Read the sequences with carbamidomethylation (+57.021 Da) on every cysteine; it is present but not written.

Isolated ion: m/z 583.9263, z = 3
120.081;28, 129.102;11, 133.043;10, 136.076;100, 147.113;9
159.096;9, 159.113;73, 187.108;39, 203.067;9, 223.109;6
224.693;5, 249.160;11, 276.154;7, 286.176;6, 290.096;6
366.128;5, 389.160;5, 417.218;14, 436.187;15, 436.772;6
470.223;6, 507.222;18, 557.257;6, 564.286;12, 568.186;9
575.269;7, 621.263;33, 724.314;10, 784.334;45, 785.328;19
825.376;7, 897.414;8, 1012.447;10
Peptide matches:
- SVVSDSYDIYNACEK, probability 99%
Modifications: only the fixed ones; Molecular formula: C74H112N18O29S; Precursor error: +0.4 ppm; Matched intensity: 75%; Bonds covered: 11 of 14; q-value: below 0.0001; From protein: Nicotinamide phosphoribosyltransferase (NAMPT, P43490); Protein positions: 275-289; Species: Homo sapiens; Precursor neutral mass: 1748.757 Da; Residues whose order the peaks leave open: S1-V2, S4-S6
Peak labels:
129.10: y1-H2O
133.04: immonium C(cam)
136.08: immonium Y
147.11: y1
159.11: a2
187.11: b2
203.07: internal-SD
276.15: y2
286.18: b3
290.10: internal-SDS
366.13: internal-DSY
436.19: y3
470.22: b5-H2O
507.22: y4
557.26: b6-H2O
575.27: b6
621.26: y5
784.33: y6
897.41: y7
1012.45: y8

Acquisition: In terms of species, the sample is from Homo sapiens. Conditioned media (48 h supplement-free culture or L-PRF), 3 kDa ultrafiltration, BCA assay, 10 µg protein trypsin digested; 0.5 µg peptides on Ultimate 3000 nano-LC with Orbitrap Exploris 480, label-free quantitation. Recorded for this sample: material: L-PRF conditioned medium; extract: conditioned medium, 3 kDa ultrafiltration. The digesting enzyme was trypsin. MS/MS fragmentation: HCD.